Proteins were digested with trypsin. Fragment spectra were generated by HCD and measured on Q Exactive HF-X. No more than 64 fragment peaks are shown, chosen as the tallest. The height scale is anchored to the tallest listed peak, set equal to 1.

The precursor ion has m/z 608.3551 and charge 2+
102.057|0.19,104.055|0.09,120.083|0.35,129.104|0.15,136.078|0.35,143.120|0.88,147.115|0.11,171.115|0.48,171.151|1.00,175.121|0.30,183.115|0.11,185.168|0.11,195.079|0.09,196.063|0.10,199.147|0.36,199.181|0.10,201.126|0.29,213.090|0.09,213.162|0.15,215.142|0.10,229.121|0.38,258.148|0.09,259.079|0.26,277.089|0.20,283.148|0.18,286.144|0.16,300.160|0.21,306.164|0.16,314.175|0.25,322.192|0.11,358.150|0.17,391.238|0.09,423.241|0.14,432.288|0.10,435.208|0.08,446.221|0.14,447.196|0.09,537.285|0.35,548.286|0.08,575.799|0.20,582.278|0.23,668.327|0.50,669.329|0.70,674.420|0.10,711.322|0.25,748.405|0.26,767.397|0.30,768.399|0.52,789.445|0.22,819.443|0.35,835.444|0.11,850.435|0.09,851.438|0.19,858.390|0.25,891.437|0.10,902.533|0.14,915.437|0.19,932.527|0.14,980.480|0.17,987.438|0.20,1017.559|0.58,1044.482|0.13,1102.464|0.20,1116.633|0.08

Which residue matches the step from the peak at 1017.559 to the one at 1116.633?
Between the peaks lies a gap of 99.074, matching valine (V), for which the residue mass is 99.068.

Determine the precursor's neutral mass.
Applying (m/z − 1.00728) × 2 yields 1214.696 Da.

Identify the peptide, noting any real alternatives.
{"VVDLDLETIAK": "99%"}

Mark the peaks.
102.057 [immonium E] | 129.104 [y(1)-18] | 147.115 [y(1)] | 171.151 [a(2)] | 199.147 [b(2)] | 201.126 [y(2)-17] | 314.175 [b(3)] | 432.288 [y(4)] | 674.420 [y(6)] | 789.445 [y(7)] | 902.533 [y(8)] | 1017.559 [y(9)] | 1116.633 [y(10)]
Probably co-isolated: GLEM(ox)VMNTFR (2+, m/z 607.30): 171.115 [b(2)] | 175.121 [y(1)] | 300.160 [b(3)] | 322.192 [y(2)] | 423.241 [y(3)] | 447.196 [b(4)] | 537.285 [y(4)] | 668.327 [y(5)] | 767.397 [y(6)]